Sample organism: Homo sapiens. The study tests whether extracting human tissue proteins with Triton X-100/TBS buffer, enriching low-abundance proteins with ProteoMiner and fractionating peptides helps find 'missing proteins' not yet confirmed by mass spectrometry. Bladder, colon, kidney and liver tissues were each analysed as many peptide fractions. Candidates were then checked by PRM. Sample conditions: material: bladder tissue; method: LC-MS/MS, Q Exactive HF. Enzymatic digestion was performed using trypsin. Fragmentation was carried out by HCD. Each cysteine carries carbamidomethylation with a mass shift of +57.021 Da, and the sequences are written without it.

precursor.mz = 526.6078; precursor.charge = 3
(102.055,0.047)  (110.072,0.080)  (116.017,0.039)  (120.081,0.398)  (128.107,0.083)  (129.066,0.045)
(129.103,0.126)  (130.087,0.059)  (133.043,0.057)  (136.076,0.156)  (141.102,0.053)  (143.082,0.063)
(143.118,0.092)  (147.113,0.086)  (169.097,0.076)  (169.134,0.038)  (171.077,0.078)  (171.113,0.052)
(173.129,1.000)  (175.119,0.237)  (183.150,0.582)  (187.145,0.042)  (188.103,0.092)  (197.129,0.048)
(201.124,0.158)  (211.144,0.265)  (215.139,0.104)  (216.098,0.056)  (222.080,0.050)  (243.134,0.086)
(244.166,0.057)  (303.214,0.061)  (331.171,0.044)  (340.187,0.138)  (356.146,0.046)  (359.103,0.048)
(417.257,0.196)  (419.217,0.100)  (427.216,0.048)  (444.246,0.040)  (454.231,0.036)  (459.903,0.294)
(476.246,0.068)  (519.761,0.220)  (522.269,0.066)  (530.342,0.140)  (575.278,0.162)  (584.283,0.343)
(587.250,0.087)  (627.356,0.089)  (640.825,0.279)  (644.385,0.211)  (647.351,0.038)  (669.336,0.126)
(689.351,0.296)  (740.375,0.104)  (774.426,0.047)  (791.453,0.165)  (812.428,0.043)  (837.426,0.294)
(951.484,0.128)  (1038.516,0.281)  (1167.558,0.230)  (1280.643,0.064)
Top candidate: SIPLESCFNINKR
Probability correct: 0.99
PTMs: only the fixed ones | Molecular formula: C68H112N20O21S | Bond coverage: 11 of 12 | Source protein: Insulin receptor substrate 1 (IRS1, P35568) | Neutral mass: 1576.802 Da | Order taken from the database: S1-I2
Fragment assignments: y1 175.119, y2 303.214, y3 417.257, y4 530.342, y5 644.385, y6 791.453, y7 951.484, y7++ 476.246, y8 1038.516, y8++ 519.761, y9 1167.558, y9++ 584.283, y10 1280.643, y10++ 640.825, y11++ 689.351, y11+++ 459.903, b2 201.124, y5-NH3 627.356, y6-NH3 774.426, y9-H2O++ 575.278, a2 173.129, int. IP-CO 183.150, int. IP 211.144, int. LE-CO 215.139, int. LE 243.134, int. PLE 340.187, int. PLESC 587.250, imm E 102.055, imm F 120.081, imm C(cam) 133.043